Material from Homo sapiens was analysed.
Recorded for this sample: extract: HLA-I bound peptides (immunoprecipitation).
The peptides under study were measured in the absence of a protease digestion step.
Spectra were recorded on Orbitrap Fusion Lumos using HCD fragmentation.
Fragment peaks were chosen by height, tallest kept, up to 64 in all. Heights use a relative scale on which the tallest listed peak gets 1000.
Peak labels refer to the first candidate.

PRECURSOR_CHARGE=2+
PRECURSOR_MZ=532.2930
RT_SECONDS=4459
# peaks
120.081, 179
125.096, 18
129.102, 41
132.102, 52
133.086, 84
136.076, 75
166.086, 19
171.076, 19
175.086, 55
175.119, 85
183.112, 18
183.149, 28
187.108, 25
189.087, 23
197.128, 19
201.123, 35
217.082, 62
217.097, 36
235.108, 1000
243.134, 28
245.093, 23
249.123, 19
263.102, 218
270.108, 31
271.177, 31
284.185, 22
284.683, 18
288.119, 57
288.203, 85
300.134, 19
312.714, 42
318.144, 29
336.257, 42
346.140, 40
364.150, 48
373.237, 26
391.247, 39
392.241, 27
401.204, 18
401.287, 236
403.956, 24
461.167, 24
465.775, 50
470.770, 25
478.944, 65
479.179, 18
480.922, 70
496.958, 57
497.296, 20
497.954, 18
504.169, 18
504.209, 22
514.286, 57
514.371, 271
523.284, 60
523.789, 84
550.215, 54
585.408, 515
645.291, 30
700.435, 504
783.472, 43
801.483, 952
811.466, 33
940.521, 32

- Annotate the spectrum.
  - y1, 175.119
- y2, 288.203
- y3, 401.287
- y4, 514.371
- y5, 585.408
- y6, 700.435
- y7, 801.483
- b2, 263.102
- b3, 364.150
- b4, 479.179
- b5, 550.215
- y2-NH3, 271.177
- y7-H2O, 783.472
- y7-H2O(2+), 392.241
- y8-H2O(2+), 465.775
- b2-H2O, 245.093
- b3-H2O, 346.140
- b4-H2O, 461.167
- b6-H2O, 645.291
- a2, 235.108
- precursor-H2O(2+), 523.284
- int(TD-CO), 189.087
- int(TD), 217.082
- int(FT), 249.123
- int(TDA-H2O), 270.108
- int(TDA), 288.119
- int(TDAI), 401.204
- immonium F, 120.081

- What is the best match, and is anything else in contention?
  DFTDAIILR (99%)